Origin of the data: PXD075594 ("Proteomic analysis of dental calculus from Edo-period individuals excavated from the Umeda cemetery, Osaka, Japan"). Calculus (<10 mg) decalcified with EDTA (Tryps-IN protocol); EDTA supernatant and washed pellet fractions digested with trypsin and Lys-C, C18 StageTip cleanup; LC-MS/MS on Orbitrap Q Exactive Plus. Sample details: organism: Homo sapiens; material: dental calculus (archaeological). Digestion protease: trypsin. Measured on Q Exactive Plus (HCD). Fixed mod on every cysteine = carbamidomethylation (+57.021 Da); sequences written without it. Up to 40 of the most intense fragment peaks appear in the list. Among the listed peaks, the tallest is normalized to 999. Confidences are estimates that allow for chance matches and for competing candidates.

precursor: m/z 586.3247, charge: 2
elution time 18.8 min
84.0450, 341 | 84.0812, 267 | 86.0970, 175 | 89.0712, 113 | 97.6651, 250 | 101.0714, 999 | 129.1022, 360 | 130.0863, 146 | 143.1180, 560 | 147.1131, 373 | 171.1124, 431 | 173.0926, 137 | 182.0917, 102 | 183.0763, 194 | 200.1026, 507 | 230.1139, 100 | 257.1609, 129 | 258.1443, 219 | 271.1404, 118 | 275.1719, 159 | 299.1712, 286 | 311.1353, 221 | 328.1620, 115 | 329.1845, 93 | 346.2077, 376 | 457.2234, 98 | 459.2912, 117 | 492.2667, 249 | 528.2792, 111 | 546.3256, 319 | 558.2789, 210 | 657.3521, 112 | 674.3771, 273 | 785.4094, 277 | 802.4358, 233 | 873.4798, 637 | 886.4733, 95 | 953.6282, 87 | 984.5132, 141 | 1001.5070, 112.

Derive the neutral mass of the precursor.
A neutral mass of 1170.635 Da follows from (m/z − 1.00728) × 2.

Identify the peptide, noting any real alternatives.
VAQAQQSLAQK
Reliability: confident, 99%
Close rivals: -

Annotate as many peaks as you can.
147.1131 -> y1; 275.1719 -> y2; 346.2077 -> y3; 459.2912 -> y4; 546.3256 -> y5; 674.3771 -> y6; 802.4358 -> y7; 873.4798 -> y8; 171.1124 -> b2; 299.1712 -> b3; 129.1022 -> y1-18; 130.0863 -> y1-17; 257.1609 -> y2-18; 258.1443 -> y2-17; 329.1845 -> y3-17; 657.3521 -> y6-17; 785.4094 -> y7-17; 984.5132 -> y9-17; 492.2667 -> y9-18^2; 528.2792 -> y10-17^2; 143.1180 -> a2; 200.1026 -> int(AQ); 271.1404 -> int(AQA); 328.1620 -> int(QAQ); 84.0450 -> Q-17 immonium; 84.0812 -> K-17 immonium; 86.0970 -> L/I immonium; 101.0714 -> Q immonium

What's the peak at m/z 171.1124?
The peak at m/z 171.1124 is b2: the first 2 residues (VA), charge 1+.

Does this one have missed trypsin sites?
No.